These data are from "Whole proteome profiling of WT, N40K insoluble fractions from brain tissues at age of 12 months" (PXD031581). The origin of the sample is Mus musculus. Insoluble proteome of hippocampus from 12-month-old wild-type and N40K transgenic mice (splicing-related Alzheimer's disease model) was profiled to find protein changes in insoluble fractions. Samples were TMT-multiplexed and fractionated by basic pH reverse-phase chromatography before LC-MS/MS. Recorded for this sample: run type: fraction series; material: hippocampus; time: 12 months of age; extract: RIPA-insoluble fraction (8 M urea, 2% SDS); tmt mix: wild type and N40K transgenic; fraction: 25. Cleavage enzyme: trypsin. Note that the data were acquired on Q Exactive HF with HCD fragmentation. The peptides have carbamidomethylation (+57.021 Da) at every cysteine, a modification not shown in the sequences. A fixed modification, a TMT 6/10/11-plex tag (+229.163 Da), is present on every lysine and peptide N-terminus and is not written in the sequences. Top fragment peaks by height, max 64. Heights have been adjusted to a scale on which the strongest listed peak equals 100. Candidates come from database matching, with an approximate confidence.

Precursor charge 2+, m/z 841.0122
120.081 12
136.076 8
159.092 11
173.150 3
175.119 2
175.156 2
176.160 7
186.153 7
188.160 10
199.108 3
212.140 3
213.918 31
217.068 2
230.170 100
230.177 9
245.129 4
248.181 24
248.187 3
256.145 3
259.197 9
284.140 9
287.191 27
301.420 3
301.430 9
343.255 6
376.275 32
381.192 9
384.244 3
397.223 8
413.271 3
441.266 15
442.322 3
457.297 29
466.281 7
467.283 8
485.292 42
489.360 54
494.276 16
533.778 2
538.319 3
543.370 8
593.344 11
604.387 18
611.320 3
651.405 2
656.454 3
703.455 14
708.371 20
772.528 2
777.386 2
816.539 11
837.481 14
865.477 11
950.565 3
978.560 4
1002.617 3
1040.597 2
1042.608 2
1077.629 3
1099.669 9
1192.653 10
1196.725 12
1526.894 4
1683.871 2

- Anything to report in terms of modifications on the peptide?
  Nope.

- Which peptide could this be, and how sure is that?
  GPTPPWLVDIK
Match confidence: confident

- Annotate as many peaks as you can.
  imm W at 159.092, internal-PT at 199.108, tag ion at 230.170, internal-PW-CO at 256.145, a1 at 259.197, internal-PW at 284.140, b1 at 287.191, y1 at 376.275, internal-PPW at 381.192, b2 at 384.244, internal-PWL at 397.223, a3 at 457.297, b3-H2O at 467.283, b3 at 485.292, y2 at 489.360, internal-PPWL at 494.276, internal-PPWLV at 593.344, y3 at 604.387, internal-PWLVD at 611.320, y4 at 703.455, internal-PPWLVD at 708.371, y5 at 816.539, a6 at 837.481, b6 at 865.477, a7 at 950.565, b7 at 978.560, y6 at 1002.617, b8 at 1077.629, y7 at 1099.669, b9 at 1192.653, y8 at 1196.725

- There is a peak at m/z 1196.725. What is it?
  The signal at m/z 1196.725 corresponds to y8, namely the last 8 residues (PPWLVDIK), charge 1+.